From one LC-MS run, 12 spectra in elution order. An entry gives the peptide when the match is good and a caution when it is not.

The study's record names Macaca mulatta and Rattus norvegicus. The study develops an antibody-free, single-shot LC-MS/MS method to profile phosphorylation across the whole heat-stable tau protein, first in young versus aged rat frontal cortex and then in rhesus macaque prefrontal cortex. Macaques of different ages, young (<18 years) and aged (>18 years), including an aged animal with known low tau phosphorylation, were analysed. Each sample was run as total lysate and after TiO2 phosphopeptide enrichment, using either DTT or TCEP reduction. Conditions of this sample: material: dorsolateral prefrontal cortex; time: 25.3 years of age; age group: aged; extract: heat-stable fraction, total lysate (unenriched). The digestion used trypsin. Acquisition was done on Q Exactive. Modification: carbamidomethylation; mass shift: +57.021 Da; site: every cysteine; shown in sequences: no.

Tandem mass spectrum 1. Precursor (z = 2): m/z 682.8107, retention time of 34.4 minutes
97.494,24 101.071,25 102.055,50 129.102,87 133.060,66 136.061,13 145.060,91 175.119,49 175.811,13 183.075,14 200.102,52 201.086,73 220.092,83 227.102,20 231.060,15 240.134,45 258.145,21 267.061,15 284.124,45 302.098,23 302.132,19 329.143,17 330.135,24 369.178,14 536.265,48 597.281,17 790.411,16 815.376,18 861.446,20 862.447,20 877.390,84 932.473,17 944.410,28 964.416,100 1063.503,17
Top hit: ETAVSPEDHSHR (85%)
Annotated peaks: 964.42 is y8+, 877.39 is y7+, 102.06 is a1+, 175.12 is y1+, 536.27 is y4+, 284.12 is b3-H2O+, 240.13 is int. AVS-H2O, 258.15 is int. AVS, 302.13 is b3+, 1063.50 is y9+

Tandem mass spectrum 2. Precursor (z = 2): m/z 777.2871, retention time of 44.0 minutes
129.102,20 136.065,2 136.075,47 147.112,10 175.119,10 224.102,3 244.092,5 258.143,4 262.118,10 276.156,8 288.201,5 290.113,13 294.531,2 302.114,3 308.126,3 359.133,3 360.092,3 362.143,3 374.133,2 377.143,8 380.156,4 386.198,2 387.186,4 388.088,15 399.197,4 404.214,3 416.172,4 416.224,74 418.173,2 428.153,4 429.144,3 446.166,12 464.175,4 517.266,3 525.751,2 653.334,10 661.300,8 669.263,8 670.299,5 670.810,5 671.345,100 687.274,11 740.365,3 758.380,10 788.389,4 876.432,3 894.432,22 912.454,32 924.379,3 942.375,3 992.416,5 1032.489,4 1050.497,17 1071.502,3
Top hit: S(ph)GYSSPGS(ph)PGTPGSR (30%) or SGYS(ph)SPGS(ph)PGTPGSR (30%) or SGYS(ph)S(ph)PGSPGTPGSR (15%) or SGYSS(ph)PGS(ph)PGTPGSR (15%)
Same sequence; the site is what is uncertain.
Annotated peaks, assuming the first: 671.35 is y7+, 416.22 is y4+, 136.08 is imm Y, 894.43 is y10-H3PO4+, 388.09 is b3+, 290.11 is b3-H3PO4+, 175.12 is y1+, 653.33 is y7-H2O+, 377.14 is b4-H3PO4+, 992.42 is y10+, 464.18 is b5-H3PO4+, 399.20 is y4-NH3+, 360.09 is a3+, 517.27 is y5+, 308.13 is int. GYS, 740.37 is y8-H3PO4+

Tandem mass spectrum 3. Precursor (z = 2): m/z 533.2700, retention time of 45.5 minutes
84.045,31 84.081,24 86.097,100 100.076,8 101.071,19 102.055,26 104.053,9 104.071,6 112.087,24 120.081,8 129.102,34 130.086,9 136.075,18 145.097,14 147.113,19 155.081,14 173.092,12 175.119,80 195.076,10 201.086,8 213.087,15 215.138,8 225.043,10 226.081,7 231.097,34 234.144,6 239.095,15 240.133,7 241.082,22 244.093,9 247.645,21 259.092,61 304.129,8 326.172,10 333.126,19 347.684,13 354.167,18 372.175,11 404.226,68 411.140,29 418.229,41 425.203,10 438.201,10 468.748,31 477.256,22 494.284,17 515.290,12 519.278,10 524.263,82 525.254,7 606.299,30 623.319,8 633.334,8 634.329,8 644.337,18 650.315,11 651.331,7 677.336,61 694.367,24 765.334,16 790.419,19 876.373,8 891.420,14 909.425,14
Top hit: EEIAEYRR (99%)
Annotated peaks: 86.10 is imm L/I, 524.26 is p-H2O++, 175.12 is y1+, 404.23 is y6++, 677.34 is y5-NH3+, 259.09 is b2+, 231.10 is a2+, 468.75 is y7++, 84.05 is imm E-H2O, 606.30 is y4-NH3+, 102.06 is a1+, 112.09 is imm R-NH3, 694.37 is y5+, 477.26 is y3-NH3+, 241.08 is b2-H2O+, 790.42 is y6-NH3+, 354.17 is b3-H2O+, 136.08 is imm Y, 494.28 is y3+, 891.42 is b7+, 347.68 is y5++, 173.09 is int. AE-CO, 372.18 is b3+, 425.20 is b4-H2O+, 201.09 is int. AE, 623.32 is y4+

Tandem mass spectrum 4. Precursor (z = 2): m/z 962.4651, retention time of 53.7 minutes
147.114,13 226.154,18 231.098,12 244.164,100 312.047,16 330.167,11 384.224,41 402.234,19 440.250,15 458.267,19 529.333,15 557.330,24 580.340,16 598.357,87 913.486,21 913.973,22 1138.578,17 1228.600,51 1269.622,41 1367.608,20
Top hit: KTEVVMNSQQT(ph)PVGTPK (75%) or KTEVVMNS(ph)QQTPVGTPK (10%)
Same sequence; the site is what is uncertain.
Annotated peaks, assuming the first: 244.16 is y2+, 598.36 is y6+, 1228.60 is b11-H3PO4+, 384.22 is y4-H2O+, 1269.62 is y12-H3PO4+, 557.33 is b5+, 913.49 is p-H3PO4++, 1367.61 is y12+, 458.27 is b4+, 402.23 is y4+, 226.15 is y2-H2O+, 1138.58 is y11-H3PO4+, 580.34 is y6-H2O+, 440.25 is b4-H2O+, 529.33 is a5+, 147.11 is y1+, 231.10 is int. TE, 330.17 is int. TEV

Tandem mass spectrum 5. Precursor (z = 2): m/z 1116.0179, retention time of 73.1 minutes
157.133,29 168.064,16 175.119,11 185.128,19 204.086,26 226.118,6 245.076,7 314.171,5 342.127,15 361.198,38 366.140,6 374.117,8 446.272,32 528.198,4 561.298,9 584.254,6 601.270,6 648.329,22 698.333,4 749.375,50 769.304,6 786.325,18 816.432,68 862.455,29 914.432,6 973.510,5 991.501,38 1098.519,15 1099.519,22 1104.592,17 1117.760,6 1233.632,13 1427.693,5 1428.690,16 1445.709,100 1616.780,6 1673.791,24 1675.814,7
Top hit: AIEDEGGNPDEIEITSDGNKK (99%)
Annotated peaks: 1445.71 is y13+, 749.38 is y7+, 991.50 is y9+, 446.27 is y4+, 862.46 is y8+, 157.13 is a2+, 1673.79 is y16+, 648.33 is y6+, 185.13 is b2+, 786.33 is b8+, 1104.59 is y10+, 1428.69 is y13-NH3+, 342.13 is int. PDE, 1233.63 is y11+, 561.30 is y5+, 374.12 is int. EDE, 245.08 is int. ED, 769.30 is b8-NH3+, 1616.78 is y15+, 584.25 is int. PDEIE, 1427.69 is y13-H2O+, 314.17 is b3+

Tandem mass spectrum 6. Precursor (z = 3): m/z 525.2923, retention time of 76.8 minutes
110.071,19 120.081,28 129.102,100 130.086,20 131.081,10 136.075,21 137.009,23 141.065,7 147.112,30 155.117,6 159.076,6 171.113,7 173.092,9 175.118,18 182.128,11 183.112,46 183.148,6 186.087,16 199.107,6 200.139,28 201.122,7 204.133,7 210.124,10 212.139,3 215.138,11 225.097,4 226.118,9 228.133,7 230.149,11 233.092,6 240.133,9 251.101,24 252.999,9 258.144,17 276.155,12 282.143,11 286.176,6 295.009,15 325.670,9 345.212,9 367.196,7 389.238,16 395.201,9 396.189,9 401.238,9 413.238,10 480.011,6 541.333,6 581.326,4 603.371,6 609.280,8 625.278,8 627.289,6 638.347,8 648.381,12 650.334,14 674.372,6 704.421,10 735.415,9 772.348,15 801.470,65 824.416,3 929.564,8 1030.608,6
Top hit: QVANMTKPTTIIEK (99%)
Annotated peaks: 129.10 is y1-H2O+, 801.47 is y7+, 147.11 is y1+, 200.14 is a2+, 130.09 is y1-NH3+, 258.14 is y2-H2O+, 389.24 is y3+, 276.16 is y2+, 282.14 is b3-NH3+, 210.12 is b2-H2O+, 704.42 is y6+, 413.24 is int. PTTI, 395.20 is b4-H2O+, 396.19 is b4-NH3+, 401.24 is y7++, 638.35 is y11++, 929.56 is y8+, 228.13 is b2+, 1030.61 is y9+, 627.29 is b6-H2O+, 603.37 is y5+, 581.33 is y10++

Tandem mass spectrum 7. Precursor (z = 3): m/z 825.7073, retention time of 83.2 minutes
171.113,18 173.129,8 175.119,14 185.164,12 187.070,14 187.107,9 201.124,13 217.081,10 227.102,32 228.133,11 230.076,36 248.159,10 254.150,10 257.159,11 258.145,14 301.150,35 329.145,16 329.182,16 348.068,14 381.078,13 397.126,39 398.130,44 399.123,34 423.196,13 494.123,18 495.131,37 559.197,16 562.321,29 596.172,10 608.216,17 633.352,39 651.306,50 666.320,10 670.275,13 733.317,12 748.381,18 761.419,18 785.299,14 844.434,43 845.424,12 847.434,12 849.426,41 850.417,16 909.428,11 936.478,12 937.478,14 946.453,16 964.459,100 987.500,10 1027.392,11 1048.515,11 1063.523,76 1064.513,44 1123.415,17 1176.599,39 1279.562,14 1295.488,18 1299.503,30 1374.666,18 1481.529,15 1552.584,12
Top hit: GGDVDDPENQNSALVDTDASGGLTK (99%)
Annotated peaks: 964.46 is y10+, 1063.52 is y11+, 849.43 is y9+, 633.35 is y7+, 1176.60 is y12+, 230.08 is b3+, 301.15 is a4+, 1299.50 is b13+, 562.32 is y6+, 748.38 is y8+, 1123.42 is b11-H2O+, 559.20 is b6+, 329.18 is int. GGLT, 329.15 is b4+, 785.30 is b8+, 670.28 is int. PENQNS, 201.12 is y4-NH3++, 228.13 is int. GGL, 1027.39 is b10+, 248.16 is y2+

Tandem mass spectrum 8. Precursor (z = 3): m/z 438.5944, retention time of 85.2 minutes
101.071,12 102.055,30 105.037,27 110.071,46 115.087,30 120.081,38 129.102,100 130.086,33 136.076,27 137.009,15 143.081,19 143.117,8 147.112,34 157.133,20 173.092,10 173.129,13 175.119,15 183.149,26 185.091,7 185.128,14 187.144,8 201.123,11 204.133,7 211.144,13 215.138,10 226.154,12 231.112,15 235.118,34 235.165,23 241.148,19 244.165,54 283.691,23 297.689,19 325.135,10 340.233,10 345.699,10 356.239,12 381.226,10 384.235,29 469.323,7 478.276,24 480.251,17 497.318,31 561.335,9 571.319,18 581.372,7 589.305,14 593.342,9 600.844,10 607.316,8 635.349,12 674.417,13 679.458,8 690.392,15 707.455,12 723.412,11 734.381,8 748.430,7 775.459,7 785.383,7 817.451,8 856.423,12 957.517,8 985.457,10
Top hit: LNRIPIEPHPK (99%)
Annotated peaks: 129.10 is y1-H2O+, 244.17 is y2+, 110.07 is imm H, 147.11 is y1+, 130.09 is y1-NH3+, 497.32 is b4+, 102.06 is imm E, 384.24 is b3+, 478.28 is y4+, 297.69 is b5++, 589.31 is y5-H2O+, 356.24 is a3+, 707.46 is b6+, 226.15 is y2-H2O+, 600.84 is y10++, 381.23 is y3+, 817.45 is y7+, 679.46 is a6+, 607.32 is y5+, 469.32 is a4+

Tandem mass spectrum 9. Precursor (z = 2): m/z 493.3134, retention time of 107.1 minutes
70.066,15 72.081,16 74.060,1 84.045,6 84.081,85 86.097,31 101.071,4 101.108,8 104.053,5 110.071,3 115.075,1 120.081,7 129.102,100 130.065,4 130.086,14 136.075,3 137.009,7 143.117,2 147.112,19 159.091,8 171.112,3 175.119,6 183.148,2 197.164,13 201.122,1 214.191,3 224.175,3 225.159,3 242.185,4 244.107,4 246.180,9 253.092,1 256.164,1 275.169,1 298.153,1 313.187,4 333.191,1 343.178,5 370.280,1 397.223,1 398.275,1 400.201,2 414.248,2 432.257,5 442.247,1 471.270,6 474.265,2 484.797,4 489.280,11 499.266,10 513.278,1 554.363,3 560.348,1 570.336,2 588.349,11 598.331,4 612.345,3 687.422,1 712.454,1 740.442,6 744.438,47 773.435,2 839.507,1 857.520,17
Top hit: KIGVVGWVK (99%)
Annotated peaks: 129.10 is y1-H2O+, 84.08 is imm K-NH3, 744.44 is y7+, 86.10 is imm L/I, 147.11 is y1+, 857.52 is y8+, 72.08 is imm V, 130.09 is y1-NH3+, 588.35 is y5+, 489.28 is y4+, 246.18 is y2+, 101.11 is a1+, 159.09 is imm W, 740.44 is b7+, 471.27 is y4-H2O+, 343.18 is int. VGW, 432.26 is y3+, 242.19 is b2+, 484.80 is p-NH3++, 244.11 is int. GW, 313.19 is int. GVVG, 225.16 is b2-NH3+, 171.11 is int. IG, 224.18 is b2-H2O+, 554.36 is b6+, 214.19 is a2+, 143.12 is int. IG-CO, 414.25 is y3-H2O+, 687.42 is y6+, 839.51 is b8+, 256.16 is int. GVV, 398.28 is b4+, 370.28 is a4+

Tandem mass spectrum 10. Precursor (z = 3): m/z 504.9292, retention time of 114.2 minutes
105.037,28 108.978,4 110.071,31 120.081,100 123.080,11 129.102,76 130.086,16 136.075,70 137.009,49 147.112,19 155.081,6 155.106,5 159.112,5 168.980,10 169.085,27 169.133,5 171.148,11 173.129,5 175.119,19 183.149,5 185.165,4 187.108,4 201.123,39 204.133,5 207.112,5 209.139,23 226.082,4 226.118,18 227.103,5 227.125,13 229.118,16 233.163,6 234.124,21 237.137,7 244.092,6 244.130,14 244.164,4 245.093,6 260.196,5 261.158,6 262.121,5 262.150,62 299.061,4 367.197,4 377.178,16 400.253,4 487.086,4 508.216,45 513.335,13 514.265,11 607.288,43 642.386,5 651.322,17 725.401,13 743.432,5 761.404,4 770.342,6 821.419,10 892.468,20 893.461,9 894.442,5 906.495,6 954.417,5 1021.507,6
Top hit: KSAIIETYVMDSR (99%)
Annotated peaks: 136.08 is imm Y, 262.15 is y2+, 508.22 is y4+, 607.29 is y5+, 175.12 is y1+, 377.18 is y3+, 513.34 is b5+, 770.34 is y6+, 906.50 is b8+, 642.39 is b6+, 743.43 is b7+, 400.25 is b4+
Probably mixed in: VENFEAAVHFYGK [z=3] - 147.11 is y1+, 204.13 is y2+, 229.12 is b2+, 367.20 is y3+, 514.27 is y4+, 651.32 is y5+, 892.47 is y8+, 1021.51 is y9+

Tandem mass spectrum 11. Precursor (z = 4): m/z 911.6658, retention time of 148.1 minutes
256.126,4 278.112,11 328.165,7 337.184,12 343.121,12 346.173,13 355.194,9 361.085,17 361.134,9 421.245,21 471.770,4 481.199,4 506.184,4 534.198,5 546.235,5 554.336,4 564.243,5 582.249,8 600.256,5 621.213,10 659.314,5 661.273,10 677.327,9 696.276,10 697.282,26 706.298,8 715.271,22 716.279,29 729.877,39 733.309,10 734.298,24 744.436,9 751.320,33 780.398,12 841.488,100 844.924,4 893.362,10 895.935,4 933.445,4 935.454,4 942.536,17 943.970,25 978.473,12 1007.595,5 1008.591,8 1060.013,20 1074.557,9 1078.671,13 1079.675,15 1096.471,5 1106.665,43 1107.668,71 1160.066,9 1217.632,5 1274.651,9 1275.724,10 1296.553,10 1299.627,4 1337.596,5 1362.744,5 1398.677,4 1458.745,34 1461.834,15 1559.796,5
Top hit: SGSEYNLPTFMSLYS(ph)PTETPSGSSTTPSSGRPLK (90%)
Annotated peaks: 841.49 is y8+, 729.88 is y15++, 1458.75 is y15+, 751.32 is b7+, 943.97 is y19++, 734.30 is b7-NH3+, 421.25 is y8++, 1060.01 is y21-H3PO4++, 942.54 is y9+, 346.17 is int. PTF, 343.12 is b4-H2O+, 978.47 is y20-H3PO4++, 780.40 is y16++, 278.11 is int. YN, 621.21 is b6-NH3+, 1296.55 is b12-H2O+, 733.31 is b7-H2O+, 1274.65 is y13+, 677.33 is int. PTFMSL, 744.44 is y7+, 1160.07 is y23-H3PO4++, 361.13 is b4+, 328.17 is int. PTF-H2O, 1559.80 is y16+, 1217.63 is y12+, 564.24 is int. PTFMS, 935.45 is y19-NH3++, 471.77 is y9++, 844.92 is y17++, 506.18 is b5-H2O+

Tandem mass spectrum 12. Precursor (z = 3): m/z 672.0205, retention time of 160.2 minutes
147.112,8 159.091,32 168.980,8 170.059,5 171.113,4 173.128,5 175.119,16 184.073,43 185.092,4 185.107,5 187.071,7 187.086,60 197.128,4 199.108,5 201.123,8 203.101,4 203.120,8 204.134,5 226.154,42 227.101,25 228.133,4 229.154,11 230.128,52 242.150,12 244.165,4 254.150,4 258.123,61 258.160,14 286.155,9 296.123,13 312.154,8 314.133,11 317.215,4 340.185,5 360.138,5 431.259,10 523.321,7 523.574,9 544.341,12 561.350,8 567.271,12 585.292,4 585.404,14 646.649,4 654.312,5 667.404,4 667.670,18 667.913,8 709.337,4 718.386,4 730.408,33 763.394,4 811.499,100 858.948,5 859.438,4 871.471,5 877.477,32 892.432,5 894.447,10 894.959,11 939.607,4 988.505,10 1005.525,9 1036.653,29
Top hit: (pyro)-QLSPESLGTLQFGELNLGK (99%)
Annotated peaks: 730.41 is y7+, 877.48 is y8+, 544.34 is y5+, 988.51 is y9-NH3+, 431.26 is y4+, 1005.53 is y9+, 312.15 is b3+, 147.11 is y1+, 204.13 is y2+, 317.22 is y3+, 197.13 is a2+